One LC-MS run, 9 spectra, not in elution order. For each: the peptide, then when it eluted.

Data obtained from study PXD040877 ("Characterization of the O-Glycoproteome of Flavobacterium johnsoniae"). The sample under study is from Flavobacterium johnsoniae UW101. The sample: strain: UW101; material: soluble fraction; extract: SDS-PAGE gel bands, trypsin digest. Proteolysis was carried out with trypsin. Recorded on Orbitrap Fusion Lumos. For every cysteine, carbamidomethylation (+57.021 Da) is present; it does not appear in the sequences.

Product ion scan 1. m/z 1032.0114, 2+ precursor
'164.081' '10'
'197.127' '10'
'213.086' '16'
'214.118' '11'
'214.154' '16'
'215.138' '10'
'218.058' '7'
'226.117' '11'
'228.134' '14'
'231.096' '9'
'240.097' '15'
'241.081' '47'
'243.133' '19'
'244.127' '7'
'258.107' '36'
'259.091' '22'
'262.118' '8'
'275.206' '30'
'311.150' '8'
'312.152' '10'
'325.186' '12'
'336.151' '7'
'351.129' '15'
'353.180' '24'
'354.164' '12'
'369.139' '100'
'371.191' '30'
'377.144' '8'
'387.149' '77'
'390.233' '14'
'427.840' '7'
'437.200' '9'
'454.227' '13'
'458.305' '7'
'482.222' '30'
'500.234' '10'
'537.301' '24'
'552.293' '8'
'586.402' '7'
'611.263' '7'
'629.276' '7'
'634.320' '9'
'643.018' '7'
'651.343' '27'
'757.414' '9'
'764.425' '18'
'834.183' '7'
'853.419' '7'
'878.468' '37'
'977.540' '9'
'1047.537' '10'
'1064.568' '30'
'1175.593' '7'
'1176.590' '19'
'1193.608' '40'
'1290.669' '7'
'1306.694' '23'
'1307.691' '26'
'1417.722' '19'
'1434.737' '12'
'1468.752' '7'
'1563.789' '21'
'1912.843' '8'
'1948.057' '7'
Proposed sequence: EEQIEQLESVNLNFDKK (near certain)
Fragment ions:
'164.081' '10' ?
'197.127' '10' ?
'213.086' '16' ?
'214.118' '11' int VN
'214.154' '16' ?
'215.138' '10' int IE-CO
'218.058' '7' ?
'226.117' '11' ?
'228.134' '14' int NL
'231.096' '9' a2
'240.097' '15' int EQ-H2O
'241.081' '47' b2-H2O
'243.133' '19' int IE
'244.127' '7' int DK
'258.107' '36' int EQ
'259.091' '22' b2
'262.118' '8' int NF
'275.206' '30' y2
'311.150' '8' ?
'312.152' '10' ?
'325.186' '12' ?
'336.151' '7' ?
'351.129' '15' ?
'353.180' '24' int EQI-H2O
'354.164' '12' ?
'369.139' '100' b3-H2O
'371.191' '30' int EQI
'377.144' '8' int NFD
'387.149' '77' b3
'390.233' '14' y3
'427.840' '7' ?
'437.200' '9' ?
'454.227' '13' ?
'458.305' '7' ?
'482.222' '30' b4-H2O
'500.234' '10' b4
'537.301' '24' y4
'552.293' '8' ?
'586.402' '7' ?
'611.263' '7' b5-H2O
'629.276' '7' b5
'634.320' '9' y5-NH3
'643.018' '7' ?
'651.343' '27' y5
'757.414' '9' ?
'764.425' '18' y6
'834.183' '7' ?
'853.419' '7' ?
'878.468' '37' y7
'977.540' '9' y8
'1047.537' '10' y9-NH3
'1064.568' '30' y9
'1175.593' '7' y10-H2O
'1176.590' '19' y10-NH3
'1193.608' '40' y10
'1290.669' '7' ?
'1306.694' '23' y11
'1307.691' '26' y11 13C
'1417.722' '19' y12-NH3
'1434.737' '12' ?
'1468.752' '7' ?
'1563.789' '21' y13
'1912.843' '8' ?
'1948.057' '7' ?
RT (min): 34.7

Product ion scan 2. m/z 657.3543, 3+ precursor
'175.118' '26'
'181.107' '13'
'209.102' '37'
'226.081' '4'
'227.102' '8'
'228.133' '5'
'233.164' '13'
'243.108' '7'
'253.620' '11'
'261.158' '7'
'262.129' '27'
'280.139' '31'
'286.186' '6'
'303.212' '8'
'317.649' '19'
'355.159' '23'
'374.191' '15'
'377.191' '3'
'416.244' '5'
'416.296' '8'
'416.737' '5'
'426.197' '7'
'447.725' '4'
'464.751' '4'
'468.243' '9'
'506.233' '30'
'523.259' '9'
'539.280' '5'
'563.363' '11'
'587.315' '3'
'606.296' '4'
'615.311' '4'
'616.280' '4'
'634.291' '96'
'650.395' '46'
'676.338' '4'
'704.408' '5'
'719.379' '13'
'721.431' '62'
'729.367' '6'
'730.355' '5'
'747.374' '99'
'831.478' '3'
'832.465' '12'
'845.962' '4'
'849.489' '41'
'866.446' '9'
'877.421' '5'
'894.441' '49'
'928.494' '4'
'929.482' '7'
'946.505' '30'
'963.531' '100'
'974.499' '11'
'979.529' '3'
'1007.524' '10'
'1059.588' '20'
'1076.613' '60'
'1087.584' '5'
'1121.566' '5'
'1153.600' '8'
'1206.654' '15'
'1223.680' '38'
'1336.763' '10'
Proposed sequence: HAAPEQLFLNQASFIKR (near certain)
Fragment ions:
'175.118' '26' y1
'181.107' '13' a2
'209.102' '37' b2
'226.081' '4' ?
'227.102' '8' int PE
'228.133' '5' int LN
'233.164' '13' int LF-CO
'243.108' '7' int NQ
'253.620' '11' b5^2
'261.158' '7' int LF
'262.129' '27' b3-H2O
'280.139' '31' b3
'286.186' '6' y2-NH3
'303.212' '8' y2
'317.649' '19' b6^2
'355.159' '23' int PEQ
'374.191' '15' b7^2
'377.191' '3' b4
'416.244' '5' y7-H2O^2
'416.296' '8' y3
'416.737' '5' y7-NH3^2
'426.197' '7' int APEQ
'447.725' '4' b8^2
'464.751' '4' ?
'468.243' '9' int PEQL
'506.233' '30' b5
'523.259' '9' ?
'539.280' '5' ?
'563.363' '11' y4
'587.315' '3' ?
'606.296' '4' a6
'615.311' '4' int PEQLF
'616.280' '4' b6-H2O
'634.291' '96' b6
'650.395' '46' y5
'676.338' '4' ?
'704.408' '5' y6-NH3
'719.379' '13' a7
'721.431' '62' y6
'729.367' '6' b7-H2O
'730.355' '5' b7-NH3
'747.374' '99' b7
'831.478' '3' y7-H2O
'832.465' '12' y7-NH3
'845.962' '4' y14^2
'849.489' '41' y7
'866.446' '9' a8
'877.421' '5' b8-NH3
'894.441' '49' b8
'928.494' '4' ?
'929.482' '7' ?
'946.505' '30' y8-NH3
'963.531' '100' y8
'974.499' '11' ?
'979.529' '3' a9
'1007.524' '10' b9
'1059.588' '20' y9-NH3
'1076.613' '60' y9
'1087.584' '5' ?
'1121.566' '5' b10
'1153.600' '8' ?
'1206.654' '15' y10-NH3
'1223.680' '38' y10
'1336.763' '10' y11
RT (min): 32.1

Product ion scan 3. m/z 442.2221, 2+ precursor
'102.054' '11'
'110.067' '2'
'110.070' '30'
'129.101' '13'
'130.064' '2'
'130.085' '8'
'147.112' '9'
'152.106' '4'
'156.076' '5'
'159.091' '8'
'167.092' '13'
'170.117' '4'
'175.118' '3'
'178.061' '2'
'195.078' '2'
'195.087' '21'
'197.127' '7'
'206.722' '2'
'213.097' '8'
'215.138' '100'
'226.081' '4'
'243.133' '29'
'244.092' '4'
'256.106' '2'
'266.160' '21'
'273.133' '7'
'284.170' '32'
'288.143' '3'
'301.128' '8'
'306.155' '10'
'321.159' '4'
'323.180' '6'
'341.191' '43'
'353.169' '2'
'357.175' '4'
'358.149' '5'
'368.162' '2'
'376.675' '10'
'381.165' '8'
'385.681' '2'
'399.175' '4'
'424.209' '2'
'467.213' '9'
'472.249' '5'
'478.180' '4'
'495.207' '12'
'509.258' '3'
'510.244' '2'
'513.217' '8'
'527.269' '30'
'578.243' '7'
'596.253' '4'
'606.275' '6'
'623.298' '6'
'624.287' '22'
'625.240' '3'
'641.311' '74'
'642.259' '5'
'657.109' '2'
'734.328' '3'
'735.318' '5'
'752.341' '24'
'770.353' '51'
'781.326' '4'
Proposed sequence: LENWGHK (near certain)
Fragment ions:
'102.054' '11' Imm-E
'110.067' '2' ?
'110.070' '30' Imm-H
'129.101' '13' y1-H2O
'130.064' '2' ?
'130.085' '8' y1-NH3
'147.112' '9' y1
'152.106' '4' ?
'156.076' '5' ?
'159.091' '8' Imm-W
'167.092' '13' int GH-CO
'170.117' '4' ?
'175.118' '3' ?
'178.061' '2' ?
'195.078' '2' ?
'195.087' '21' int GH
'197.127' '7' ?
'206.722' '2' ?
'213.097' '8' ?
'215.138' '100' a2
'226.081' '4' int EN-H2O
'243.133' '29' b2
'244.092' '4' int EN
'256.106' '2' ?
'266.160' '21' y2-H2O
'273.133' '7' int NW-CO
'284.170' '32' y2
'288.143' '3' ?
'301.128' '8' int NW
'306.155' '10' ?
'321.159' '4' y5^2
'323.180' '6' y3-H2O
'341.191' '43' y3
'353.169' '2' ?
'357.175' '4' b3
'358.149' '5' int NWG
'368.162' '2' ?
'376.675' '10' y6-H2O^2
'381.165' '8' int WGH
'385.681' '2' y6^2
'399.175' '4' ?
'424.209' '2' ?
'467.213' '9' ?
'472.249' '5' ?
'478.180' '4' ?
'495.207' '12' int NWGH
'509.258' '3' y4-H2O
'510.244' '2' y4-NH3
'513.217' '8' ?
'527.269' '30' y4
'578.243' '7' ?
'596.253' '4' ?
'606.275' '6' ?
'623.298' '6' ?
'624.287' '22' y5-NH3
'625.240' '3' ?
'641.311' '74' y5
'642.259' '5' ?
'657.109' '2' ?
'734.328' '3' ?
'735.318' '5' ?
'752.341' '24' y6-H2O
'770.353' '51' y6
'781.326' '4' ?
RT (min): 19.9

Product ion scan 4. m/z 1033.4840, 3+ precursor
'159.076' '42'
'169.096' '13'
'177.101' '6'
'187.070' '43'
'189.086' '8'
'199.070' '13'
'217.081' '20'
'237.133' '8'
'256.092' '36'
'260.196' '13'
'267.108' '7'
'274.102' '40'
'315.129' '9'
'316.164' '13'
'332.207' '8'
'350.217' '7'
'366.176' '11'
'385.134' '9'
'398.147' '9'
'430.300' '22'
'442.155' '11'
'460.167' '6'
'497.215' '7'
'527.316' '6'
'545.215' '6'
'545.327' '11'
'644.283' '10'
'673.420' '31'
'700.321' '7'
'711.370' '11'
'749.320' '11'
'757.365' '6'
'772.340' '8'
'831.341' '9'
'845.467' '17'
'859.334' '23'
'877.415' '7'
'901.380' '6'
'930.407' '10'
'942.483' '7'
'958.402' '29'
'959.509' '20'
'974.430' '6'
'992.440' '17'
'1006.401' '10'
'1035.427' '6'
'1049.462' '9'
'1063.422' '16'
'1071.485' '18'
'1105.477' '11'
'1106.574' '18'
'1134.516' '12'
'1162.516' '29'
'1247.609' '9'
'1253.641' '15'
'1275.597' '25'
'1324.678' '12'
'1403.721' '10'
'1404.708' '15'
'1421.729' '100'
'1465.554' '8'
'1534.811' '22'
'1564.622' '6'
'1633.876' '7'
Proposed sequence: DASEGFGEQFMEHVIPAFFNGDKDGILK (near certain)
Fragment ions:
'159.076' '42' a2
'169.096' '13' int PA
'177.101' '6' ?
'187.070' '43' b2
'189.086' '8' int SE-CO
'199.070' '13' int SE-H2O
'217.081' '20' int SE
'237.133' '8' int HV
'256.092' '36' b3-H2O
'260.196' '13' y2
'267.108' '7' int EH
'274.102' '40' b3
'315.129' '9' int GEQ
'316.164' '13' int PAF
'332.207' '8' ?
'350.217' '7' int HVI
'366.176' '11' int EHV
'385.134' '9' b4-H2O
'398.147' '9' int MEH
'430.300' '22' y4
'442.155' '11' b5-H2O
'460.167' '6' b5
'497.215' '7' int MEHV
'527.316' '6' y5-H2O
'545.215' '6' int FMEH
'545.327' '11' y5
'644.283' '10' ?
'673.420' '31' y6
'700.321' '7' ?
'711.370' '11' y13^2
'749.320' '11' ?
'757.365' '6' ?
'772.340' '8' ?
'831.341' '9' ?
'845.467' '17' y8
'859.334' '23' ?
'877.415' '7' ?
'901.380' '6' ?
'930.407' '10' ?
'942.483' '7' y9-NH3
'958.402' '29' ?
'959.509' '20' y9
'974.430' '6' ?
'992.440' '17' ?
'1006.401' '10' ?
'1035.427' '6' ?
'1049.462' '9' ?
'1063.422' '16' ?
'1071.485' '18' ?
'1105.477' '11' ?
'1106.574' '18' y10
'1134.516' '12' ?
'1162.516' '29' ?
'1247.609' '9' ?
'1253.641' '15' y11
'1275.597' '25' ?
'1324.678' '12' y12
'1403.721' '10' y13-H2O
'1404.708' '15' y13-NH3
'1421.729' '100' y13
'1465.554' '8' b13
'1534.811' '22' y14
'1564.622' '6' b14
'1633.876' '7' y15
RT (min): 47.4

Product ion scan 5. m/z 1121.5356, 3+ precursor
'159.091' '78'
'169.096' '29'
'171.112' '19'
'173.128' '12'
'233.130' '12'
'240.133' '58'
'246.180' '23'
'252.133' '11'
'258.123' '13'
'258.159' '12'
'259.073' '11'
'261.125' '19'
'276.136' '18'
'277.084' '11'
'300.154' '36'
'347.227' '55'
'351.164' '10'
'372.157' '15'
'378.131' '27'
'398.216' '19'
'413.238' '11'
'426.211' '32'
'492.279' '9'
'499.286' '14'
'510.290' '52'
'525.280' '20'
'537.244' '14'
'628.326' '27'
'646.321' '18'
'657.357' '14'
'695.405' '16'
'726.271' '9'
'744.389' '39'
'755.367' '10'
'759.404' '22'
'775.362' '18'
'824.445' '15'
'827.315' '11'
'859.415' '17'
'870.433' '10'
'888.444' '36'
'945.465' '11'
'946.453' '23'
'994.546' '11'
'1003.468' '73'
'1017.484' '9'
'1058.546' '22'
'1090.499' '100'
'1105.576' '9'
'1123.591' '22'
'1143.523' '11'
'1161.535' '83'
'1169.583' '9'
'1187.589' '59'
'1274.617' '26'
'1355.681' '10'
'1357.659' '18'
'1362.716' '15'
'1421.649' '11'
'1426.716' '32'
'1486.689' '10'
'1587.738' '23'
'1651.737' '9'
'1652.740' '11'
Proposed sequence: GIEIM[Oxidation]KAEGLEPAAWVTEM[Oxidation]LASGSDSFYTVK (near certain)
Fragment ions:
'159.091' '78' Imm-W
'169.096' '29' int PA
'171.112' '19' b2
'173.128' '12' ?
'233.130' '12' int IM[Oxidation]-CO
'240.133' '58' int PAA
'246.180' '23' y2
'252.133' '11' ?
'258.123' '13' int AW
'258.159' '12' ?
'259.073' '11' int EM[Oxidation]-H2O
'261.125' '19' int IM[Oxidation]
'276.136' '18' int M[Oxidation]K
'277.084' '11' int EM[Oxidation]
'300.154' '36' b3
'347.227' '55' y3
'351.164' '10' ?
'372.157' '15' ?
'378.131' '27' int TEM[Oxidation]
'398.216' '19' ?
'413.238' '11' b4
'426.211' '32' int PAAW
'492.279' '9' y4-H2O
'499.286' '14' ?
'510.290' '52' y4
'525.280' '20' int PAAWV
'537.244' '14' y10-NH3^2
'628.326' '27' ?
'646.321' '18' ?
'657.357' '14' y5
'695.405' '16' b7-CH4SO
'726.271' '9' ?
'744.389' '39' y6
'755.367' '10' ?
'759.404' '22' b7
'775.362' '18' ?
'824.445' '15' b8-CH4SO
'827.315' '11' ?
'859.415' '17' y7
'870.433' '10' b8-H2O
'888.444' '36' b8
'945.465' '11' b9
'946.453' '23' y8
'994.546' '11' b10-CH4SO
'1003.468' '73' y9
'1017.484' '9' ?
'1058.546' '22' b10
'1090.499' '100' y10
'1105.576' '9' ?
'1123.591' '22' b11-CH4SO
'1143.523' '11' y11-H2O
'1161.535' '83' y11
'1169.583' '9' b11-H2O
'1187.589' '59' b11
'1274.617' '26' y12
'1355.681' '10' b13
'1357.659' '18' y13-CH4SO
'1362.716' '15' b14-CH4SO
'1421.649' '11' y13
'1426.716' '32' b14
'1486.689' '10' y14-CH4SO
'1587.738' '23' y29-H2O^2
'1651.737' '9' y15
'1652.740' '11' y15 13C
RT (min): 43.7

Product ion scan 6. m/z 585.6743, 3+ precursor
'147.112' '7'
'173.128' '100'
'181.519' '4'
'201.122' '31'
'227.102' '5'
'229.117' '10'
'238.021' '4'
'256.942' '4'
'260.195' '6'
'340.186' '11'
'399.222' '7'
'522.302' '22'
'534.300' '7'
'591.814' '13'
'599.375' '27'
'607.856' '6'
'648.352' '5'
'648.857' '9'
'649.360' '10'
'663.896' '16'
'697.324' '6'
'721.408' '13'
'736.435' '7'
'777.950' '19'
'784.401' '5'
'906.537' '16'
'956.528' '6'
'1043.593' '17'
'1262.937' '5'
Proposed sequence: TVIDLGIHGLHPELIK (near certain)
Fragment ions:
'147.112' '7' y1
'173.128' '100' a2
'181.519' '4' ?
'201.122' '31' b2
'227.102' '5' int PE
'229.117' '10' int ID
'238.021' '4' ?
'256.942' '4' ?
'260.195' '6' y2
'340.186' '11' int PEL
'399.222' '7' int IDLG
'522.302' '22' y9^2
'534.300' '7' ?
'591.814' '13' ?
'599.375' '27' y5
'607.856' '6' ?
'648.352' '5' ?
'648.857' '9' ?
'649.360' '10' ?
'663.896' '16' y12^2
'697.324' '6' ?
'721.408' '13' y13^2
'736.435' '7' y6
'777.950' '19' y14^2
'784.401' '5' ?
'906.537' '16' y8
'956.528' '6' ?
'1043.593' '17' y9
'1262.937' '5' ?
RT (min): 35.4

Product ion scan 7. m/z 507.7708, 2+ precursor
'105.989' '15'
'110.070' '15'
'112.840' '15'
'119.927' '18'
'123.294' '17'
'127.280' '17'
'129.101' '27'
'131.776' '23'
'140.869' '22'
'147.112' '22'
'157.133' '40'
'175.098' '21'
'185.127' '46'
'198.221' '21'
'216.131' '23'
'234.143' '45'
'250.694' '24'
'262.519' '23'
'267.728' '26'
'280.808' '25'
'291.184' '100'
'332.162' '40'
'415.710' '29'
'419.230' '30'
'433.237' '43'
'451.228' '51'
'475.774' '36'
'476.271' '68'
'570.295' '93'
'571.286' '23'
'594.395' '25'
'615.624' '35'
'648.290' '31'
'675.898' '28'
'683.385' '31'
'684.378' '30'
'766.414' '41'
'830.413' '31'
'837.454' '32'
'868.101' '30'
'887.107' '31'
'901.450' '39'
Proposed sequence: IAM[Oxidation]IHAQSK (near certain)
Fragment ions:
'105.989' '15' ?
'110.070' '15' Imm-H
'112.840' '15' ?
'119.927' '18' ?
'123.294' '17' ?
'127.280' '17' ?
'129.101' '27' y1-H2O
'131.776' '23' ?
'140.869' '22' ?
'147.112' '22' y1
'157.133' '40' a2
'175.098' '21' ?
'185.127' '46' b2
'198.221' '21' ?
'216.131' '23' y2-H2O
'234.143' '45' y2
'250.694' '24' ?
'262.519' '23' ?
'267.728' '26' ?
'280.808' '25' ?
'291.184' '100' ?
'332.162' '40' b3
'415.710' '29' y7^2
'419.230' '30' y8-CH4SO^2
'433.237' '43' y4
'451.228' '51' y8^2
'475.774' '36' p-CH4SO^2
'476.271' '68' ?
'570.295' '93' y5
'571.286' '23' ?
'594.395' '25' ?
'615.624' '35' ?
'648.290' '31' ?
'675.898' '28' ?
'683.385' '31' y6
'684.378' '30' ?
'766.414' '41' y7-CH4SO
'830.413' '31' y7
'837.454' '32' y8-CH4SO
'868.101' '30' ?
'887.107' '31' ?
'901.450' '39' y8
RT (min): 18.7

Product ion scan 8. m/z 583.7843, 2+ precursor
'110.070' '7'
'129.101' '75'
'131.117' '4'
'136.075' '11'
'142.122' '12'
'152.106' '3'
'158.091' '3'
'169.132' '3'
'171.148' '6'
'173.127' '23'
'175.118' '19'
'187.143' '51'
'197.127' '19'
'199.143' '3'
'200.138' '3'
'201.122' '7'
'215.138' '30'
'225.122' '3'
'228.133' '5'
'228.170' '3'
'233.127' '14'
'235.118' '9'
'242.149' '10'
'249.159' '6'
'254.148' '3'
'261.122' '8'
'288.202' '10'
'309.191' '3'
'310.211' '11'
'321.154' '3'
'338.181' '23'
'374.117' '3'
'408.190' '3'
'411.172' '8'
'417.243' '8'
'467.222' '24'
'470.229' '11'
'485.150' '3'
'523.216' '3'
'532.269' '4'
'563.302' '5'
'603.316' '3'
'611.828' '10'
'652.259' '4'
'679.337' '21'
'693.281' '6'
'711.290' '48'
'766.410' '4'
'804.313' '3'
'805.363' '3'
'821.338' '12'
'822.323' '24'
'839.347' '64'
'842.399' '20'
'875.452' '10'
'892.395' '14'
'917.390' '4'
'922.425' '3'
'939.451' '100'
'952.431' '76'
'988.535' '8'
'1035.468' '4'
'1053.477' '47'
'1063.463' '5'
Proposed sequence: ITLQEDEYR (near certain)
Fragment ions:
'110.070' '7' ?
'129.101' '75' ?
'131.117' '4' ?
'136.075' '11' Imm-Y
'142.122' '12' ?
'152.106' '3' ?
'158.091' '3' y1-NH3
'169.132' '3' ?
'171.148' '6' ?
'173.127' '23' ?
'175.118' '19' y1
'187.143' '51' a2
'197.127' '19' b2-H2O
'199.143' '3' ?
'200.138' '3' ?
'201.122' '7' ?
'215.138' '30' b2
'225.122' '3' ?
'228.133' '5' ?
'228.170' '3' ?
'233.127' '14' ?
'235.118' '9' ?
'242.149' '10' int LQ
'249.159' '6' ?
'254.148' '3' ?
'261.122' '8' ?
'288.202' '10' ?
'309.191' '3' ?
'310.211' '11' b3-H2O
'321.154' '3' y2-NH3
'338.181' '23' y2
'374.117' '3' int EDE
'408.190' '3' ?
'411.172' '8' y6-H2O^2
'417.243' '8' ?
'467.222' '24' y3
'470.229' '11' ?
'485.150' '3' ?
'523.216' '3' ?
'532.269' '4' ?
'563.302' '5' ?
'603.316' '3' ?
'611.828' '10' ?
'652.259' '4' ?
'679.337' '21' ?
'693.281' '6' y5-H2O
'711.290' '48' y5
'766.410' '4' ?
'804.313' '3' ?
'805.363' '3' ?
'821.338' '12' y6-H2O
'822.323' '24' y6-NH3
'839.347' '64' y6
'842.399' '20' ?
'875.452' '10' ?
'892.395' '14' ?
'917.390' '4' ?
'922.425' '3' ?
'939.451' '100' ?
'952.431' '76' y7
'988.535' '8' ?
'1035.468' '4' y8-H2O
'1053.477' '47' y8
'1063.463' '5' ?
Likely interfering peptide: VKPYFDEIR, 2+, precursor 583.81. Ions: 228.170 is b2, 288.202 is y2, 417.243 is y3, 532.269 is y4, 679.337 is y5, 842.399 is y6, 939.451 is y7
RT (min): 26.9

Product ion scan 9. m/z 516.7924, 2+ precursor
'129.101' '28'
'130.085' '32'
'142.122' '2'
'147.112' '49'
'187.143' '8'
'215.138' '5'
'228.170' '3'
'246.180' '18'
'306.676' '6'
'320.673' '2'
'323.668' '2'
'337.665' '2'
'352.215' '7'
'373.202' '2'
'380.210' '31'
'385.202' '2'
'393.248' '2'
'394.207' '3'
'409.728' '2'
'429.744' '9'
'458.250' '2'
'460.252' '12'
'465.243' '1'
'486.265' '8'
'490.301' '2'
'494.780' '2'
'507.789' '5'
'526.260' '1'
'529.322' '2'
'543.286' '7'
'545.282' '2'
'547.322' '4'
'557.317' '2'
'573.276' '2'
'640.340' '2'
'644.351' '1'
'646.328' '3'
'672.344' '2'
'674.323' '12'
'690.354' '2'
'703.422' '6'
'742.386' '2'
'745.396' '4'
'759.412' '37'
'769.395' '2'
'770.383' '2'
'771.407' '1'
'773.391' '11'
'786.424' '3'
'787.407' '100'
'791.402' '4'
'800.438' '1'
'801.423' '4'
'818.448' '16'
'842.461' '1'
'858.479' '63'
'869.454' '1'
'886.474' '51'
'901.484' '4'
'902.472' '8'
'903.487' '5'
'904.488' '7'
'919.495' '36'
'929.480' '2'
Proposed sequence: ITDRGPFVK (near certain)
Fragment ions:
'129.101' '28' y1-H2O
'130.085' '32' y1-NH3
'142.122' '2' ?
'147.112' '49' y1
'187.143' '8' a2
'215.138' '5' b2
'228.170' '3' y2-H2O
'246.180' '18' y2
'306.676' '6' ?
'320.673' '2' b6^2
'323.668' '2' ?
'337.665' '2' ?
'352.215' '7' y6^2
'373.202' '2' ?
'380.210' '31' ?
'385.202' '2' b7-H2O^2
'393.248' '2' y3
'394.207' '3' b7^2
'409.728' '2' y7^2
'429.744' '9' ?
'458.250' '2' int RGPF
'460.252' '12' y8^2
'465.243' '1' ?
'486.265' '8' b4
'490.301' '2' y4
'494.780' '2' ?
'507.789' '5' p-H2O^2
'526.260' '1' b5-NH3
'529.322' '2' ?
'543.286' '7' b5
'545.282' '2' ?
'547.322' '4' y5
'557.317' '2' ?
'573.276' '2' ?
'640.340' '2' b6
'644.351' '1' ?
'646.328' '3' ?
'672.344' '2' ?
'674.323' '12' ?
'690.354' '2' ?
'703.422' '6' y6
'742.386' '2' ?
'745.396' '4' ?
'759.412' '37' a7
'769.395' '2' b7-H2O
'770.383' '2' b7-NH3
'771.407' '1' ?
'773.391' '11' ?
'786.424' '3' ?
'787.407' '100' b7
'791.402' '4' ?
'800.438' '1' y7-H2O
'801.423' '4' y7-NH3
'818.448' '16' y7
'842.461' '1' ?
'858.479' '63' a8
'869.454' '1' b8-NH3
'886.474' '51' b8
'901.484' '4' y8-H2O
'902.472' '8' y8-NH3
'903.487' '5' ?
'904.488' '7' ?
'919.495' '36' y8
'929.480' '2' ?
RT (min): 22.8